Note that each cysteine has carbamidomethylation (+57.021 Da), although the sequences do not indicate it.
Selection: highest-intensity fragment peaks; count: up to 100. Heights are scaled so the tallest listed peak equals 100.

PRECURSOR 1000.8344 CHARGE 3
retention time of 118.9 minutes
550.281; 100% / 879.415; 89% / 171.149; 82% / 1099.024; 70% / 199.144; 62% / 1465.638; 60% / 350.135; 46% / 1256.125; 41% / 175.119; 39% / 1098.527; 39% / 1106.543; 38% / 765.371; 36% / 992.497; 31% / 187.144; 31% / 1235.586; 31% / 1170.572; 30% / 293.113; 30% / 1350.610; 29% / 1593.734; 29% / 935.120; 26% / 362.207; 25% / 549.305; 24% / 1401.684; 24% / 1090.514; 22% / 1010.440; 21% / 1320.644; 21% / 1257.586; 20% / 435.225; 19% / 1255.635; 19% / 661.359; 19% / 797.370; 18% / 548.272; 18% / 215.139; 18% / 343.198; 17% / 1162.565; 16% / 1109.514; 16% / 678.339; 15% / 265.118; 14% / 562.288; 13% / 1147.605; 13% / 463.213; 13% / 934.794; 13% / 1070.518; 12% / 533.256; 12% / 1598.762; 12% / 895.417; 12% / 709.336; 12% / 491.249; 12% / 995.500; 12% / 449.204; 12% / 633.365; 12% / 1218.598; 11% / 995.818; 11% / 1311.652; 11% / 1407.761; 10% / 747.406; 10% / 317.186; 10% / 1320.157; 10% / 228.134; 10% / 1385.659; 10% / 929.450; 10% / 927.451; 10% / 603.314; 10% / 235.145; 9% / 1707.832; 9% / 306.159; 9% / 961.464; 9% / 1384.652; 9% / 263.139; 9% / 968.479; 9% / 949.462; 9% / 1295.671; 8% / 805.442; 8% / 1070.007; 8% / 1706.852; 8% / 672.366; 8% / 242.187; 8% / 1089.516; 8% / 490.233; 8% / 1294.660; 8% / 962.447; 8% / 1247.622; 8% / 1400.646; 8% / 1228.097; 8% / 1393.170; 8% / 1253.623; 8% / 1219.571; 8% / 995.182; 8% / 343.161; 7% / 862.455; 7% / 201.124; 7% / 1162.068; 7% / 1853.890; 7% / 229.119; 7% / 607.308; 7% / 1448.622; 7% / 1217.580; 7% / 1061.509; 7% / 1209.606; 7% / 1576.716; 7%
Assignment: not identified
Neutral mass: 2999.481 Da

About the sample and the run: Cleavage enzyme: trypsin. The instrument was Q Exactive.